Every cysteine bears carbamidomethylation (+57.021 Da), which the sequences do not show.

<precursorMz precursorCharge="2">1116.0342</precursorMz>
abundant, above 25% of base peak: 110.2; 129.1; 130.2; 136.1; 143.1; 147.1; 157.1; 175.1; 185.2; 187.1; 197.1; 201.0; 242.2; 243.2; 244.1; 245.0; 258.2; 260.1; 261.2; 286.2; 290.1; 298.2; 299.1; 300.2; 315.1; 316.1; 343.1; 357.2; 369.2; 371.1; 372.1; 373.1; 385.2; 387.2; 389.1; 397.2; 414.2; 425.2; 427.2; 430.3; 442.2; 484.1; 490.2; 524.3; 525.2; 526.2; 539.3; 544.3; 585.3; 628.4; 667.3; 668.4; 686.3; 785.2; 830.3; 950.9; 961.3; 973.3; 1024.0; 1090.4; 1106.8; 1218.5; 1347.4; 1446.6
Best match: AIGEVTDVVEKEMYTFEDR
Confidence in the match: firm, 99%
Competing matches: none found
Mass error: +3.4 ppm
Bond coverage: 13 of 18
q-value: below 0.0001
Measured neutral mass: 2230.054 Da
Fragment ions:
imm(Y) 136.1
a2 or y1-H2O 157.1
y1 175.1
b2 185.2
b3 242.2
y2 290.1
b4 371.1
a5 442.2
y5 667.3
b7 686.3
b8 785.2
y6 830.3
y7 961.3
y17²⁺ 1024.0
y8 1090.4
parent-H2O²⁺ 1106.8
y9 1218.5
y10 1347.4
y11 1446.6

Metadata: Sample from Salmonella phage SPN3US. Protease for the digest: trypsin. The instrument in this experiment was Orbitrap Fusion Lumos. Fragment m/z values are accurate only to about 0.5.